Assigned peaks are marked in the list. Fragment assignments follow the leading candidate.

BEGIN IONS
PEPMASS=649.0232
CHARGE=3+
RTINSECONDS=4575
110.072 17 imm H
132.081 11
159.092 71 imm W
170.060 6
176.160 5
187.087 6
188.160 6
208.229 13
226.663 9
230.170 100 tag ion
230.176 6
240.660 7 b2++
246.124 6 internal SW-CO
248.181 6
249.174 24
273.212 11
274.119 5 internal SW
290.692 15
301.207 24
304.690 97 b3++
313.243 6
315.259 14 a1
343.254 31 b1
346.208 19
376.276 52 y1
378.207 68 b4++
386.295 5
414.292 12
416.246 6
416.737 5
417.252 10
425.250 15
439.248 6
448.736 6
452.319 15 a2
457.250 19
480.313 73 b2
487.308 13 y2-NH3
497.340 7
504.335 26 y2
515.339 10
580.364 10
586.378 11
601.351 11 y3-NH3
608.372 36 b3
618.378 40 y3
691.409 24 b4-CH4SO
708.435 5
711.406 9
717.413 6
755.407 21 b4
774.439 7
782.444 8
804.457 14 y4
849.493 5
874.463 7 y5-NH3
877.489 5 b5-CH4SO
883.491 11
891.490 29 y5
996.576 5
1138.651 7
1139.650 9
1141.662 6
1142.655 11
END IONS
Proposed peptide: [+229.1629]-LHQM[+15.9949]WLSWNQK[+229.1629] (very strong, 99%)
Mods: a TMT 6/10/11-plex tag on the N-terminus, oxidation on M4 and a TMT 6/10/11-plex tag on K11 | Precursor mass error: +1.6 ppm | Backbone bonds with an ion: 9 of 10 | From protein: Perilipin-3 (PLIN3, O60664) | Residues: 297-307 | Protein's organism: Homo sapiens | Precursor neutral mass: 1944.048 Da | Order taken from the database: W5-L6
Likely interfering peptide: [+229.1629]-AITAMGFK[+229.1629] (2+), giving 414.292: b2; 515.339: b3; 580.364: y3; 586.378: b4; 711.406: y4; 717.413: b5; 774.439: b6; 782.444: y5; 883.491: y6; 996.576: y7

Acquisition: The sample was taken from Homo sapiens. For digestion, trypsin was used. MS/MS on Q Exactive HF, fragmentation by HCD.